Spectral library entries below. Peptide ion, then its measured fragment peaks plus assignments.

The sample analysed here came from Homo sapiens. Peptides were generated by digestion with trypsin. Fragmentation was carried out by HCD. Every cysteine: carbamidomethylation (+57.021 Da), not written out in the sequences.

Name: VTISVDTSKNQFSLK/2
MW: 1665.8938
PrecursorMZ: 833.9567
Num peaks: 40
147.113 16 y1
173.128 17 a2
178.319 27
183.113 15 b2-H2O
187.144 11 int. TI-CO
197.128 10 int. TI-H2O
201.123 37 b2
215.139 11 int. TI
260.197 12 y2
296.197 32 b3-H2O
347.229 14 y3
383.229 43 b4-H2O
401.240 14 b4
411.224 12
429.246 15
494.261 23
512.271 15
513.765 22
584.303 10 y10++
633.839 10 y11++
677.354 39 y12++
733.896 36 y13++
736.398 21 y6
784.420 19 y14++
824.948 10 prec-H2O++
825.447 11 prec-NH3++
828.455 9
864.494 16 y7
887.509 18
929.468 11
951.529 19 y8
1008.511 10
1026.521 100
1052.572 39 y9
1149.590 11 y10-H2O
1167.600 83 y10
1266.667 34 y11
1336.684 10 y12-NH3
1353.699 66 y12
1466.782 17 y13
Match confidence: 99%

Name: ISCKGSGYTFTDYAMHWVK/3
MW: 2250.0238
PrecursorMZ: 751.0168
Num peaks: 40
159.091 16 imm(W)
173.128 20 a2
178.319 90
219.149 50
244.166 31
247.144 23
286.103 22
347.138 14
429.246 21
432.261 25 y3
446.207 15
542.329 21
569.319 23 y4
587.351 17
700.360 23 y5
742.445 32
771.397 29 y6
798.381 15
807.418 38
830.451 28
853.385 20 b8
855.529 23
869.416 15
888.950 21
934.459 30 y7
939.473 15
944.494 51
954.436 20 b9
984.571 18
1049.487 44 y8
1057.577 59
1069.475 15 y18++
1084.508 25
1085.509 33
1142.636 18
1150.533 48 y9
1156.645 24
1199.664 17
1256.682 100
1297.603 18 y10
Match confidence: 99%

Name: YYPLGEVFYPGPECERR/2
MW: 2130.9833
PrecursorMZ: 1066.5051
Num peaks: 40
175.119 17 y1
178.316 59
178.323 11
183.149 8 int. PL-CO
211.144 7 int. PL
268.166 6 int. PLG
299.139 17 a2
327.133 15 b2
331.220 24 y2
397.208 20 int. PLGE
496.276 15 int. PLGEV
620.292 10 y4
643.344 12 int. PLGEVF
705.334 17 y11++
723.334 8 b6
798.365 6 y13++
806.408 16
822.403 7 b7
894.923 24 y15-NH3++
903.434 100 y15++
909.451 7
940.430 8
969.470 11 b8
983.435 51 y8-NH3
984.965 9 y16++
985.464 16 y16++ iso1
1000.461 33 y8
1020.992 7
1057.491 8 prec-H2O++
1058.491 14
1132.534 10 b9
1146.498 13 y9-NH3
1163.525 9 y9
1293.564 18 y10-NH3
1310.593 8 y10
1392.631 10 y11-NH3
1578.701 7 y13-NH3
1957.872 7 b16
1975.889 9
1976.878 12
Match confidence: 99%